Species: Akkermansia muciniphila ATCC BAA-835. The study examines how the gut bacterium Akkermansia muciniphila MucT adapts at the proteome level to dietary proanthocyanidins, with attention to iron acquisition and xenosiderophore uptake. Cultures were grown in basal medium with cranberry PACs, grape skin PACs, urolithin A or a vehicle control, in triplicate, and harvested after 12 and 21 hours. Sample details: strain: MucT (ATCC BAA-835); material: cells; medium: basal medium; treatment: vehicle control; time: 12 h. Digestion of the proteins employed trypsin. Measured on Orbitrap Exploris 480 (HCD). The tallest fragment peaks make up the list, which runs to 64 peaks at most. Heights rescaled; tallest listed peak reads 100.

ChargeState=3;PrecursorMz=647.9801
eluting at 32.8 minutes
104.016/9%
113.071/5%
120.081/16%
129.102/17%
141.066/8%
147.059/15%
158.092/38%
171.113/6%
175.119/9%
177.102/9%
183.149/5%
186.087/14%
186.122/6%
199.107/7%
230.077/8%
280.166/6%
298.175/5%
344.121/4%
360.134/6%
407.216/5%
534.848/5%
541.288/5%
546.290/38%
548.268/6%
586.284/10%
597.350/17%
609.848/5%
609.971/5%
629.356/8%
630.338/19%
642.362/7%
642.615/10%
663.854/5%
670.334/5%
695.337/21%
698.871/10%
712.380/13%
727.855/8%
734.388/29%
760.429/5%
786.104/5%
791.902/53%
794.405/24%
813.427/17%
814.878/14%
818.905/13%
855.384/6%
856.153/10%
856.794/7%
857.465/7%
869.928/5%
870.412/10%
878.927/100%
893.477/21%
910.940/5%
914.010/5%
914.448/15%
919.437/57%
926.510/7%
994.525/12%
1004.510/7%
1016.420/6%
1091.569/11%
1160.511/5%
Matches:
1. NAC(pam)DAARQDLTDFFRK: 90%
Modifications: propionamide on C3
Formula: C82H128N26O27S
Bond coverage: 9 of 15
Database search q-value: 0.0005
Protein's organism: Akkermansia muciniphila
Precursor neutral mass: 1940.918 Da
Peak identities:
104.016/9% (none)
113.071/5% (none)
120.081/16% (imm F)
129.102/17% (y(1)-H2O)
141.066/8% (none)
147.059/15% (none)
158.092/38% (a(2))
171.113/6% (none)
175.119/9% (none)
177.102/9% (none)
183.149/5% (none)
186.087/14% (b(2))
186.122/6% (none)
199.107/7% (none)
230.077/8% (none)
280.166/6% (none)
298.175/5% (none)
344.121/4% (none)
360.134/6% (b(3))
407.216/5% (y(6)(2+))
534.848/5% (none)
541.288/5% (none)
546.290/38% (none)
548.268/6% (none)
586.284/10% (y(14)(3+))
597.350/17% (y(4))
609.848/5% (none)
609.971/5% (none)
629.356/8% (none)
630.338/19% (none)
642.362/7% (none)
642.615/10% (none)
663.854/5% (none)
670.334/5% (none)
695.337/21% (none)
698.871/10% (y(11)(2+))
712.380/13% (y(5))
727.855/8% (none)
734.388/29% (y(12)(2+))
760.429/5% (none)
786.104/5% (none)
791.902/53% (y(13)(2+))
794.405/24% (none)
813.427/17% (y(6))
814.878/14% (none)
818.905/13% (none)
855.384/6% (none)
856.153/10% (none)
856.794/7% (none)
857.465/7% (none)
869.928/5% (y(14)-H2O(2+))
870.412/10% (y(14)-NH3(2+))
878.927/100% (y(14)(2+))
893.477/21% (none)
910.940/5% (none)
914.010/5% (none)
914.448/15% (y(15)(2+))
919.437/57% (none)
926.510/7% (y(7))
994.525/12% (none)
1004.510/7% (none)
1016.420/6% (b(9))
1091.569/11% (none)
1160.511/5% (none)